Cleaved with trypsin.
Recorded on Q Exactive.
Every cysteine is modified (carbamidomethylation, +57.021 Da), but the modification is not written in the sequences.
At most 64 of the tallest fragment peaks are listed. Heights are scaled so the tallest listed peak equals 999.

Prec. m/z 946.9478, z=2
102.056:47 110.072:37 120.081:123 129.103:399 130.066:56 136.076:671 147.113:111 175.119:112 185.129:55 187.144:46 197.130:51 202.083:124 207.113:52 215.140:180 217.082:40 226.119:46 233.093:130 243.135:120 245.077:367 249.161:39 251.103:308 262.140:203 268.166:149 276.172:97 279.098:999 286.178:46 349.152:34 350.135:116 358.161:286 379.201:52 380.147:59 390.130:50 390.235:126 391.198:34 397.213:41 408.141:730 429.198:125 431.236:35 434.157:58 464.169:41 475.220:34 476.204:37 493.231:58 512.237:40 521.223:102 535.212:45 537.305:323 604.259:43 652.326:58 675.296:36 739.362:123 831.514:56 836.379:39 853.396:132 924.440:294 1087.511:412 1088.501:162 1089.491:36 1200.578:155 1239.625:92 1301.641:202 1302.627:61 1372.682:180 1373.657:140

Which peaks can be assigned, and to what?
| m/z | ion |
|---|---|
| 147.113 | y1 +K |
| 262.140 | y2 +D |
| 390.235 | y3 +K |
| 537.305 | y4 +F |
| 652.326 | y5 +D |
| 739.362 | y6 +S |
| 853.396 | y7 +N |
| 924.440 | y8 +A |
| 1087.511 | y9 +Y |
| 1200.578 | y10 +L |
| 1301.641 | y11 +T |
| 1372.682 | y12 +A |
| 279.098 | b2 +YD |
| 408.141 | b3 +E |
| 521.223 | b4 +L |
| 129.103 | y1-H2O |
| 836.379 | y7-NH3 |
| 390.130 | b3-H2O |
| 675.296 | b6-H2O |
| 251.103 | a2 |
| 380.147 | a3 |
| 493.231 | a4 |
| 185.129 | internal-LA |
| 187.144 | internal-TL-CO |
| 197.130 | internal-TL-H2O |
| 202.083 | internal-NS |
| 215.140 | internal-TL |
| 217.082 | internal-DE-CO |
| 243.135 | internal-EL |
| 245.077 | internal-DE |
| 268.166 | internal-LAT-H2O |
| 276.172 | internal-FK |
| 286.178 | internal-LAT |
| 349.152 | internal-YAN |
| 350.135 | internal-SDF |
| 358.161 | internal-DEL |
| 391.198 | internal-DFK |
| 429.198 | internal-DELA |
| 102.056 | Imm-E |
| 120.081 | Imm-F |
| 136.076 | Imm-Y |

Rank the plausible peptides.
YDELATLYANSDFKDK
Match confidence: almost certain, 99%

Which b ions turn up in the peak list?
b2, b3 and b4.

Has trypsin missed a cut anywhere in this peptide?
The missed-cleavage count is 1, with no cut after K14.